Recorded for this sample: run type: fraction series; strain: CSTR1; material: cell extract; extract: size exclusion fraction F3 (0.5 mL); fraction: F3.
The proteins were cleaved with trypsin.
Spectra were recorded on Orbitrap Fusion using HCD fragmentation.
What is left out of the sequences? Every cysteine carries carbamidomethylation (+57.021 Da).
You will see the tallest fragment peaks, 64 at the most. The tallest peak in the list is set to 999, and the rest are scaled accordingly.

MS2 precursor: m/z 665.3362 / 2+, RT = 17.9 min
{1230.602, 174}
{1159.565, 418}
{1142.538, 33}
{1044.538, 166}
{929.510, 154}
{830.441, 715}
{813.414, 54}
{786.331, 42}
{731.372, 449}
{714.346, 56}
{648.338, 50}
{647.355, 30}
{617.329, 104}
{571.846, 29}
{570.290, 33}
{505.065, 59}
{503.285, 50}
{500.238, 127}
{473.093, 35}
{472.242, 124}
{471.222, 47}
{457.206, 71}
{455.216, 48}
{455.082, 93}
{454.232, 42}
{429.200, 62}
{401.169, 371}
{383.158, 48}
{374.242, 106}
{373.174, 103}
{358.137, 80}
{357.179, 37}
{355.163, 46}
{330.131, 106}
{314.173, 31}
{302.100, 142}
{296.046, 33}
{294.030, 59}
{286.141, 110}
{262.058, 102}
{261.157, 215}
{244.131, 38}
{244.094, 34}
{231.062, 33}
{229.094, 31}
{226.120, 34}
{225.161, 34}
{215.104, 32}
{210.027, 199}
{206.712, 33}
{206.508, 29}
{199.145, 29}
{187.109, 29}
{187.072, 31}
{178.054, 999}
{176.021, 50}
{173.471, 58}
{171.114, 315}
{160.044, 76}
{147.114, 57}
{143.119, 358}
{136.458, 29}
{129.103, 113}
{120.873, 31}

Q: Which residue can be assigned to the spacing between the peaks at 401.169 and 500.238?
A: The distance between the peaks is 99.069, which fits the residue mass of valine (V), 99.068.

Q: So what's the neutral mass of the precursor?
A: 1328.658 Da; that is (m/z − 1.00728) times 2.

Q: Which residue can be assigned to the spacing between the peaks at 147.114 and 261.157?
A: The residue matching the gap of 114.043 is asparagine (N), residue mass 114.043.

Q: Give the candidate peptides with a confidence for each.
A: VADDVVNNEINK
Assignment confidence: 0.99

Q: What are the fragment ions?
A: 129.10 y_1-H2O | 143.12 a_2 | 147.11 y_1 | 171.11 b_2 | 187.07 internal AD | 187.11 internal DV-CO | 199.15 internal VV | 215.10 internal DV | 229.09 internal NN | 231.06 internal DD | 244.09 internal NE | 244.13 y_2-NH3 | 261.16 y_2 | 286.14 b_3 | 302.10 internal ADD | 314.17 internal DVV | 330.13 internal DDV | 357.18 internal NEI | 358.14 internal NNE | 373.17 a_4 | 374.24 y_3 | 383.16 b_4-H2O | 401.17 b_4 | 429.20 internal DDVV | 457.21 internal VNNE | 471.22 internal NNEI | 472.24 a_5 | 500.24 b_5 | 503.29 y_4 | 617.33 y_5 | 714.35 y_6-NH3 | 731.37 y_6 | 813.41 y_7-NH3 | 830.44 y_7 | 929.51 y_8 | 1044.54 y_9 | 1142.54 y_10-NH3 | 1159.57 y_10 | 1230.60 y_11

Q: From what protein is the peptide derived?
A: PpiC domain-containing protein (kuste3099, Q1Q1H0, Kuenenia stuttgartiensis), residues 202 to 213 (not unique: other genes encoding it, 1).